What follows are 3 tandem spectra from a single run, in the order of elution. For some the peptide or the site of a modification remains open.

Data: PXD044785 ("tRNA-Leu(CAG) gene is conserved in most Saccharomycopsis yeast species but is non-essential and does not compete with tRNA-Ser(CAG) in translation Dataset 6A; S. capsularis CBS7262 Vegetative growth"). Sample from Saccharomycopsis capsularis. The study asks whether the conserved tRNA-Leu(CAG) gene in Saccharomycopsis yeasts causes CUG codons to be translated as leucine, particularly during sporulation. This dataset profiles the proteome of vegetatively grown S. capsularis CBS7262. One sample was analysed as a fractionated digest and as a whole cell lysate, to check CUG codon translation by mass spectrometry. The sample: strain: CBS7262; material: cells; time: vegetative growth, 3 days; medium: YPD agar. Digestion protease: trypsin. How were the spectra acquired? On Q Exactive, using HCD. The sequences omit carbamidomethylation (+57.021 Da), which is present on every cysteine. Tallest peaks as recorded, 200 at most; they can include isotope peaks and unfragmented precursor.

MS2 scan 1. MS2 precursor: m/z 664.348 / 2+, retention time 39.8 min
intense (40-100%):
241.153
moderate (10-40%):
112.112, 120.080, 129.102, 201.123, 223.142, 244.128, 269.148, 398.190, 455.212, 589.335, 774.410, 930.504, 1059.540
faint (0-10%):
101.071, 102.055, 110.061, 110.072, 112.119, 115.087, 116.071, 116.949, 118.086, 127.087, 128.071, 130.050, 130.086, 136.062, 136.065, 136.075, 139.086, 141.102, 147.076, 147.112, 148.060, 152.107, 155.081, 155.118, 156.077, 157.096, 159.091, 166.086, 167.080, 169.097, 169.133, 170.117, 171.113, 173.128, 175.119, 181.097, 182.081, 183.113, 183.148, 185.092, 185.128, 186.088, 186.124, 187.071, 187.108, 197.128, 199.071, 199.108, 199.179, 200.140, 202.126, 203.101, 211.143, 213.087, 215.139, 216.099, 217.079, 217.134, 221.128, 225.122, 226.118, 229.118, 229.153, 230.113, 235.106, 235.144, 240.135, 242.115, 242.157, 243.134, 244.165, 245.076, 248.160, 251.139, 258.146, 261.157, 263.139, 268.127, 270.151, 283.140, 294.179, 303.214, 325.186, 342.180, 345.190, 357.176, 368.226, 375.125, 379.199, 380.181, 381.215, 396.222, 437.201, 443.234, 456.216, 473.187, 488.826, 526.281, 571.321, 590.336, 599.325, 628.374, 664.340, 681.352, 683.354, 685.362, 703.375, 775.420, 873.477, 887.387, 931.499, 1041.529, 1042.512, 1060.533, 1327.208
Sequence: [Delta:H(2)C(2)]-ELEGVANPIMTK
Estimated probability: 80%
Measured neutral mass: 1326.681 Da
Peaks accounted for:
| m/z | ion |
|---|---|
| 102.055 | imm. E |
| 128.071 | a1+ |
| 129.102 | y1-H2O+ |
| 130.086 | y1-NH3+ |
| 147.112 | y1+ |
| 157.096 | GV internal |
| 171.113 | VA internal |
| 183.148 | PI-CO internal |
| 186.088 | AN internal |
| 187.071 | EG internal |
| 211.143 | PI internal |
| 215.139 | LE-CO internal |
| 225.122 | LE-H2O internal |
| 241.153 | a2+ |
| 242.157 | a2+ iso1 |
| 243.134 | LE internal |
| 248.160 | y2+ |
| 251.139 | b2-H2O+ |
| 269.148 | b2+ |
| 270.151 | b2+ iso1 |
| 283.140 | ANP internal |
| 325.186 | NPI internal |
| 342.180 | PIM internal |
| 357.176 | EGVA internal |
| 379.199 | y3+ |
| 380.181 | b3-H2O+ |
| 396.222 | ANPI internal |
| 398.190 | b3+ |
| 437.201 | b4-H2O+ |
| 455.212 | b4+ |
| 456.216 | b4+ iso1 |
| 571.321 | y5-H2O+ |
| 589.335 | y5+ |
| 590.336 | y5+ iso1 |
| 685.362 | y6-H2O+ |
| 703.375 | y6+ |
| 774.410 | y7+ |
| 775.420 | y7+ iso1 |
| 873.477 | y8+ |
| 930.504 | y9+ |
| 931.499 | y9+ iso1 |
| 1041.529 | y10-H2O+ |
| 1042.512 | y10-NH3+ |
| 1059.540 | y10+ |

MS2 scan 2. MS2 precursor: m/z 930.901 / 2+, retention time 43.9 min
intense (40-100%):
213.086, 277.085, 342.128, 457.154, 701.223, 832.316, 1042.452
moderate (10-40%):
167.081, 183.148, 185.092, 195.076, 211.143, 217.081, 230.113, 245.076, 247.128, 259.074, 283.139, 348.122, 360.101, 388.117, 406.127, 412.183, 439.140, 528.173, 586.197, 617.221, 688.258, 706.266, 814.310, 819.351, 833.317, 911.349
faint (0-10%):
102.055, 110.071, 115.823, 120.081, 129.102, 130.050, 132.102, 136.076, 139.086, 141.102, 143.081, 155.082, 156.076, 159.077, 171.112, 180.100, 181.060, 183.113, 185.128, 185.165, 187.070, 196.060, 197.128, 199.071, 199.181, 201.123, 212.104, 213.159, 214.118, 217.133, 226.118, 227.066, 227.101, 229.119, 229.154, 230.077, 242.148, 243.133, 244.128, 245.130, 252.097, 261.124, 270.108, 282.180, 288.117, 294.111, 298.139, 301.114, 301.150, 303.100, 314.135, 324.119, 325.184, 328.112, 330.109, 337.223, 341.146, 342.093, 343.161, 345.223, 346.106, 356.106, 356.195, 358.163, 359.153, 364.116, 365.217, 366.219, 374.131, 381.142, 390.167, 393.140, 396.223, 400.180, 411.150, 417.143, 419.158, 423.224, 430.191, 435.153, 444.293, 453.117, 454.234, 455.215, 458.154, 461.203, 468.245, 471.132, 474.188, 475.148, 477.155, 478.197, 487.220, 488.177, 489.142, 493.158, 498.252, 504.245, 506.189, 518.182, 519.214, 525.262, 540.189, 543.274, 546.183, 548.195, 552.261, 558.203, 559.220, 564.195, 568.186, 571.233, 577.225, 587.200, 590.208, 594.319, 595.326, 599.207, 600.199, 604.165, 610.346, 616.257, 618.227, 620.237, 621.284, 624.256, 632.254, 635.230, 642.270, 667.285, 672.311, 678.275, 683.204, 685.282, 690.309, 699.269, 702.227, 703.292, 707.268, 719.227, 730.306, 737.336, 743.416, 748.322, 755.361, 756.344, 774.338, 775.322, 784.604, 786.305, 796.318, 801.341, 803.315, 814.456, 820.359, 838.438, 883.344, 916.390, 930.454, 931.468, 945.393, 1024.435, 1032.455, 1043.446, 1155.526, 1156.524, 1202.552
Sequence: no reliable match
Measured neutral mass: 1859.787 Da

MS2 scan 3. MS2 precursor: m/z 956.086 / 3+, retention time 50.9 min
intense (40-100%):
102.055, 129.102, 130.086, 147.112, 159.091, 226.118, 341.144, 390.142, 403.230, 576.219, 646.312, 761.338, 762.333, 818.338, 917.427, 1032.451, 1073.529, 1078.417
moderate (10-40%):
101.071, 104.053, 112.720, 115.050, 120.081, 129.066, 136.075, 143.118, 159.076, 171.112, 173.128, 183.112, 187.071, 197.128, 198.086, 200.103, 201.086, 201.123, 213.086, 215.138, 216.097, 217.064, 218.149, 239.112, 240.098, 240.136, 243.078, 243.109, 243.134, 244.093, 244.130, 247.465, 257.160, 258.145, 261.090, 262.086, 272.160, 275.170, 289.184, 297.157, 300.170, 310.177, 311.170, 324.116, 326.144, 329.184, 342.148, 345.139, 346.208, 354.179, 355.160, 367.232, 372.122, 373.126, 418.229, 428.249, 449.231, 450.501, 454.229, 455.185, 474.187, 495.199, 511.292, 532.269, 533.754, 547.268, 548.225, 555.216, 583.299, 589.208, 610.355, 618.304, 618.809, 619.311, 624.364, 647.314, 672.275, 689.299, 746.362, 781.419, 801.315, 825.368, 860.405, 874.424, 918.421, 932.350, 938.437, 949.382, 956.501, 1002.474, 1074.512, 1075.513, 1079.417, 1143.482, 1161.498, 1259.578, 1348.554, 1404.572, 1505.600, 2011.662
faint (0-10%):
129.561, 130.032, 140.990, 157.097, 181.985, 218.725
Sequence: M[Oxidation]NQWLEMEIGITGGEEDGVNNEAADK
Estimated probability: 98%
Calculated monoisotopic mass: 2865.2433 Da
Share of listed intensity explained: 39%
Bond coverage: 15 of 25
Measured neutral mass: 2865.236 Da
Residues whose order the peaks leave open: M1-N2, I9-I11, G13-E15, N20-D25
Peaks accounted for:
| m/z | ion |
|---|---|
| 101.071 | imm. Q |
| 102.055 | imm. E |
| 104.053 | imm. M |
| 129.102 | y1-H2O+ |
| 130.086 | y1-NH3+ |
| 147.112 | y1+ |
| 159.091 | imm. W |
| 198.086 | b2-CH4SO+ |
| 216.097 | TGG internal |
| 244.093 | GGE internal |
| 244.130 | y2-H2O+ |
| 262.086 | b2+ |
| 272.160 | GIT internal |
| 326.144 | b3-CH4SO+ |
| 345.139 | TGGE internal |
| 390.142 | b3+ |
| 548.225 | a4+ |
| 576.219 | b4+ |
| 672.275 | b5-NH3+ |
| 689.299 | b5+ |
| 761.338 | y7+ |
| 801.315 | b6-NH3+ |
| 818.338 | b6+ |
| 860.405 | y8+ |
| 917.427 | y9+ |
| 932.350 | b7-NH3+ |
| 949.382 | b7+ |
| 1032.451 | y10+ |
| 1078.417 | b8+ |
| 1079.417 | b8+ iso1 |
| 1143.482 | y11-H2O+ |
| 1161.498 | y11+ |
| 1404.572 | y14+ |
| 1505.600 | y15+ |